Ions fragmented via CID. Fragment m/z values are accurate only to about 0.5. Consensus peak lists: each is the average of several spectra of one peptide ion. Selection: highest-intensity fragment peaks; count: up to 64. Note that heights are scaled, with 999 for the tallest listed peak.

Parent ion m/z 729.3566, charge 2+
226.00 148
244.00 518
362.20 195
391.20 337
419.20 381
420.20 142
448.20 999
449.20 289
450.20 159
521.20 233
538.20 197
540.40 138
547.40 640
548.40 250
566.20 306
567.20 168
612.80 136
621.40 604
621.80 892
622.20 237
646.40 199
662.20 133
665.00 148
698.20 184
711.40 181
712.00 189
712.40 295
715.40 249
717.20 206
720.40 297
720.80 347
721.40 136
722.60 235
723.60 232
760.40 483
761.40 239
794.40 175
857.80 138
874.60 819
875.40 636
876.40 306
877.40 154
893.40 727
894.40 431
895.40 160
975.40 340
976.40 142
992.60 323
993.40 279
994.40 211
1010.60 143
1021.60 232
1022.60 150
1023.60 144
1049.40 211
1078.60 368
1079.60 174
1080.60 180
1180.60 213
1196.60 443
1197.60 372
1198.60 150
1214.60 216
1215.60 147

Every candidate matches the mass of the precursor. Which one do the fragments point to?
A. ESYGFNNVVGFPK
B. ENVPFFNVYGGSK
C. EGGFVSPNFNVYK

It's A: ESYGFNNVVGFPK.

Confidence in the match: high, 99%
Assigned peaks:
448.20: y4
621.80: y11++
874.60: y8
893.40: b8-H2O
547.40: y5
244.00: y2
760.40: y7
1196.60: b11-H2O
894.40: b8-H2O isotope
419.20: b4-H2O
1197.60: b11-H2O isotope
1078.60: y10
391.20: y3
566.20: b5-H2O
720.40: p-H2O++
449.20: y4 isotope
548.40: y5 isotope
761.40: y7 isotope
1021.60: y9
1214.60: b11
1049.40: b10-H2O
646.40: y6
362.20: b3-H2O
698.20: b6
794.40: b7-H2O
1079.60: y10 isotope
1022.60: y9 isotope
665.00: y12++
1215.60: b11 isotope
1010.60: b9
420.20: b4-H2O isotope